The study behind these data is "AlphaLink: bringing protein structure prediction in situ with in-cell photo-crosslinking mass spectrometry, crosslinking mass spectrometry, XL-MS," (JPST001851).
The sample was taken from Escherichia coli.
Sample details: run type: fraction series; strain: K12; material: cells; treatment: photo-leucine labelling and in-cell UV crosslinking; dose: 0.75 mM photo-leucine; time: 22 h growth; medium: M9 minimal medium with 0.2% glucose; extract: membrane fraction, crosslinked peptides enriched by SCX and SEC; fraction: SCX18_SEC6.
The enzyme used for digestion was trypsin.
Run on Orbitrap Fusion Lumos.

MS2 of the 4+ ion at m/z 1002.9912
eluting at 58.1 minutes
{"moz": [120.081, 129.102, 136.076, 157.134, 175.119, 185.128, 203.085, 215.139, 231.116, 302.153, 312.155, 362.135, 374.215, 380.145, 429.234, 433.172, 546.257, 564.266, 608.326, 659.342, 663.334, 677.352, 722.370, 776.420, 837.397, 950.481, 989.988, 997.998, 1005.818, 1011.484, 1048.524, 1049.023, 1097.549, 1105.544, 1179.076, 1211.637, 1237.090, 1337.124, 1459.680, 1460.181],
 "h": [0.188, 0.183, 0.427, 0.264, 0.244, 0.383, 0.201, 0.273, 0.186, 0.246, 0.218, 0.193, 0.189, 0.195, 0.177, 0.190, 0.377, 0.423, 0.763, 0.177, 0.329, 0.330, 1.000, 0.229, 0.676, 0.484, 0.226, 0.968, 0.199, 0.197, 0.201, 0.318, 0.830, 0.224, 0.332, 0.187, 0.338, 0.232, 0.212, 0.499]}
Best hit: IAYDTLVMALGSTSNDFNTPGVKENC[Carbamidomethyl]IFLDNPHQAR
Match probability: 0.90
PTMs: carbamidomethylation on C26
Formula: C174H270N48O57S2
Calculated monoisotopic mass: 4007.9146 Da
Precursor error: +5.3 ppm
Cleavages seen: 17 of 35
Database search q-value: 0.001
From protein: Type II NADH:quinone oxidoreductase (ndh, P00393)
Protein positions: 113-148
Assignments:
y6 722.370
y17^2+ 997.998
y9 1097.549
y5 608.326
y7 837.397
y26^2+ isotope 1460.181
y8 950.481
Y immonium 136.076
b5 564.266
b2 185.128
b5-H2O 546.257
y20^2+ 1179.076
b6 677.352
y18^2+ isotope 1049.023
int(TL) 215.139
a2 157.134
int(VMA) 302.153
y1 175.119
y23^2+ 1337.124
b7 776.420
y19^2+ 1105.544
y26^2+ 1459.680
int(MA) 203.085
y18^2+ 1048.524
int(YDT) 380.145
int(YDT-H2O) 362.135
y3 374.215
F immonium 120.081
int(VM) 231.116
b6-H2O 659.342
int(DTLV) 429.234